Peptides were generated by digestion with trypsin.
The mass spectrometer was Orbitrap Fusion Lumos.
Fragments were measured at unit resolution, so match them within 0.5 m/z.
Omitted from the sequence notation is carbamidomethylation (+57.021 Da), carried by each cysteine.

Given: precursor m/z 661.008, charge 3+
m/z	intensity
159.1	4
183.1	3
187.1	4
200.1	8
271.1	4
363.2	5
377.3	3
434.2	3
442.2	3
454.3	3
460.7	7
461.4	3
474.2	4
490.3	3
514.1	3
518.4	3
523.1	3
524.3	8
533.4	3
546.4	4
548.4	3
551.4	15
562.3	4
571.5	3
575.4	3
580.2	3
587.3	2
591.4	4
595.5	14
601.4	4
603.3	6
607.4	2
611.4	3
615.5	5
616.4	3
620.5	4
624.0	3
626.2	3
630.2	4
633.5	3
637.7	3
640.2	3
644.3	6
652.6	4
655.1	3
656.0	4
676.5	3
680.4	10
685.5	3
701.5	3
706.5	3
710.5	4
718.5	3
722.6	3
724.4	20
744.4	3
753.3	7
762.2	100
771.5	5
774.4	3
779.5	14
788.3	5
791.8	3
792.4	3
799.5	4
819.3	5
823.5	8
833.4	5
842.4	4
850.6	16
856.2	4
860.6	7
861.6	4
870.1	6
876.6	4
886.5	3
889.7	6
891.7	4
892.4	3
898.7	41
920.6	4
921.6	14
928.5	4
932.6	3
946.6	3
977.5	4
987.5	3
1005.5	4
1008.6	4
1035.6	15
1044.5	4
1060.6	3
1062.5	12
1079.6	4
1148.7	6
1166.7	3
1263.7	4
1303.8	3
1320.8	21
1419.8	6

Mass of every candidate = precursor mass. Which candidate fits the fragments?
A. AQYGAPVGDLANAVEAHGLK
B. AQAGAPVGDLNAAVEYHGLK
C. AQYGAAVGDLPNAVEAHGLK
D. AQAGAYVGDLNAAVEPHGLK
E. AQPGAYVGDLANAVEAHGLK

Candidate D.

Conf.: very high
Assigned peaks: 1320.8 (y13) | 850.6 (y8) | 551.4 (y5) | 1035.6 (y10) | 779.5 (y7) | 921.6 (y9) | 680.4 (y6) | 200.1 (b2) | 644.3 (b7-17) | 1419.8 (y14) | 1148.7 (y11) | 928.5 (b10-18) | 710.5 (y14^2) | 1263.7 (y12) | 562.3 (b6) | 271.1 (b3) | 183.1 (b2-17) | 518.4 (y10^2) | 454.3 (y4) | 718.5 (b8) | 533.4 (y5-18) | 1060.6 (b11) | 946.6 (b10)